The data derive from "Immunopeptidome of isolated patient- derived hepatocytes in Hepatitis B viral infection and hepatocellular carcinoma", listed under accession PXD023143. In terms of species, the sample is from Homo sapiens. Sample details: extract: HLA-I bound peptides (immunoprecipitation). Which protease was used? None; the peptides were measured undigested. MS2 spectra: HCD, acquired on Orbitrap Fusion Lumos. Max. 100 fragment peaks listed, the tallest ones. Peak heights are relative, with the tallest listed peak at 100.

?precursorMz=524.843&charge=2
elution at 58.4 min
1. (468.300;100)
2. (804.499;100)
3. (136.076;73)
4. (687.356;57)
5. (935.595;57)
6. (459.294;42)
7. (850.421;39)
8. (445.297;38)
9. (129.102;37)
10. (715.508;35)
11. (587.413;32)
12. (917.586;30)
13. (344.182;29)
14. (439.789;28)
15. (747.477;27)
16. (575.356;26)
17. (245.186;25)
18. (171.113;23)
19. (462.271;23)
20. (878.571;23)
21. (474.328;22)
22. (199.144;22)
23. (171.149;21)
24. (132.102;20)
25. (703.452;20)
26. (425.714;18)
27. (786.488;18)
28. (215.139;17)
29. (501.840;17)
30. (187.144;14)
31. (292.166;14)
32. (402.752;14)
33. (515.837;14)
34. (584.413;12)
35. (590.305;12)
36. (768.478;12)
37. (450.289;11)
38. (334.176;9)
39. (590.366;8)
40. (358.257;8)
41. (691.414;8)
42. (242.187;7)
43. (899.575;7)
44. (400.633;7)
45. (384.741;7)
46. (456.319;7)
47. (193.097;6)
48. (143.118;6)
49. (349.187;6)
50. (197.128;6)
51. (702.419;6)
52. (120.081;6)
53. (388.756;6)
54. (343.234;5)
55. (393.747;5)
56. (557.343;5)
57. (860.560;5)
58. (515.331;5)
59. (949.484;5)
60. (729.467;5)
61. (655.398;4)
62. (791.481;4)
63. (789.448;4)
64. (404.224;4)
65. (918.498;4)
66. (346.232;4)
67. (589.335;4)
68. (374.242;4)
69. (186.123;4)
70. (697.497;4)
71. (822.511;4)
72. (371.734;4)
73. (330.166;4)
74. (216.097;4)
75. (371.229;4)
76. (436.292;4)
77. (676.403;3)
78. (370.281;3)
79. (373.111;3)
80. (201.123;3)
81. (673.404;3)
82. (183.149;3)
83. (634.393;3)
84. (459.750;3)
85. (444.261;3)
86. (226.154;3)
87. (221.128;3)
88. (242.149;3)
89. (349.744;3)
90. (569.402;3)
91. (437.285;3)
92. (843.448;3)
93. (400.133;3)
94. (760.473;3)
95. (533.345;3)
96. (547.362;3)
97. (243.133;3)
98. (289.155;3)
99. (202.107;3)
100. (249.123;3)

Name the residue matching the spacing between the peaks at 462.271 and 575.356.
Here the gap is 113.085, a match for leucine or isoleucine (L/I) with its residue mass of 113.084.

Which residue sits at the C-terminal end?
Leucine or isoleucine, symbol L/I.

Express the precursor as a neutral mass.
The value is 1047.671 Da, the product of (m/z − 1.00728) and 2.

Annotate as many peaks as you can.
132.102 [y1], 245.186 [y2], 346.232 [y3], 474.328 [y4], 587.413 [y5], 715.508 [y6], 358.257 [y6 2+], 878.571 [y7], 439.789 [y7 2+], 935.595 [y8], 468.300 [y8 2+], 171.113 [b2], 334.176 [b3], 462.271 [b4], 575.356 [b5], 703.452 [b6], 804.499 [b7], 402.752 [b7 2+], 917.586 [b8], 459.294 [b8 2+], 456.319 [y4-H2O], 569.402 [y5-H2O], 697.497 [y6-H2O], 349.744 [y6-NH3 2+], 860.560 [y7-H2O], 444.261 [b4-H2O], 557.343 [b5-H2O], 786.488 [b7-H2O], 393.747 [b7-H2O 2+], 899.575 [b8-H2O], 450.289 [b8-H2O 2+], 143.118 [a2], 547.362 [a5], 515.837 [p-H2O 2+], 187.144 [internal TL-CO], 197.128 [internal TL-H2O], 215.139 [internal TL], 242.187 [internal KI], 292.166 [internal YK], 343.234 [internal IKT], 349.187 [internal GYK], 370.281 [internal KIK], 533.345 [internal YKIK], 136.076 [imm. Y]

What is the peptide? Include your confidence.
IGYKIKTLI
Match probability: 99%